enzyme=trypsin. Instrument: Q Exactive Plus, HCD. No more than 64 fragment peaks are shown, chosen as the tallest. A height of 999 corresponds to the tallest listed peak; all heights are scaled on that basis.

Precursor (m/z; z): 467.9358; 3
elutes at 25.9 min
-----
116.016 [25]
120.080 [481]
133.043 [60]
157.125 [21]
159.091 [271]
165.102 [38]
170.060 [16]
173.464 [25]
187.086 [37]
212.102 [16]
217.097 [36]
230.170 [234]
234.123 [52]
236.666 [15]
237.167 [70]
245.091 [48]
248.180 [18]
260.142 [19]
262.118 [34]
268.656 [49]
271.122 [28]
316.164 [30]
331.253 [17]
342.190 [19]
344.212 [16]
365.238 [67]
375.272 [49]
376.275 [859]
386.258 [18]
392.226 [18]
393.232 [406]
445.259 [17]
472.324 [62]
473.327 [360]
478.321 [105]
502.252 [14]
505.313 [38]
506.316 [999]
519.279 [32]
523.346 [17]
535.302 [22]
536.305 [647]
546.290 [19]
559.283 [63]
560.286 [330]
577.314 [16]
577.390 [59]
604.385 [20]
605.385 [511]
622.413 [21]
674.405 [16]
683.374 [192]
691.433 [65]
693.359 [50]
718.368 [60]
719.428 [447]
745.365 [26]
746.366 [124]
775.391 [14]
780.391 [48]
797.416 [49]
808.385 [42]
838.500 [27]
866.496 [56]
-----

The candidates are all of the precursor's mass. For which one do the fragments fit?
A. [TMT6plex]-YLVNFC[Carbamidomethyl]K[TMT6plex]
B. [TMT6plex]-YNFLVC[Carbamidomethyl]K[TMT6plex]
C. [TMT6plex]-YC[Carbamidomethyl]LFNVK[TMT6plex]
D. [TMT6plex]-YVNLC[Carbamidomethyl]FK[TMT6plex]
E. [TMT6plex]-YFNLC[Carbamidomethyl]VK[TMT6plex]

Choice A ([TMT6plex]-YLVNFC[Carbamidomethyl]K[TMT6plex]).

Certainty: 0.99
What each peak is:
y1: 376.275
y2: 536.305
y2²⁺: 268.656
y3: 683.374
y3²⁺: 342.190
y4: 797.416
b1: 393.232
b2: 506.316
b3: 605.385
b4: 719.428
b5: 866.496
y2-NH3: 519.279
y2-NH3²⁺: 260.142
y4-NH3: 780.391
a1: 365.238
a2: 478.321
a3: 577.390
a4: 691.433
a5: 838.500
internal NF-CO: 234.123
internal NF: 262.118
Imm-F: 120.080
Imm-C(cam): 133.043
tag ion: 230.170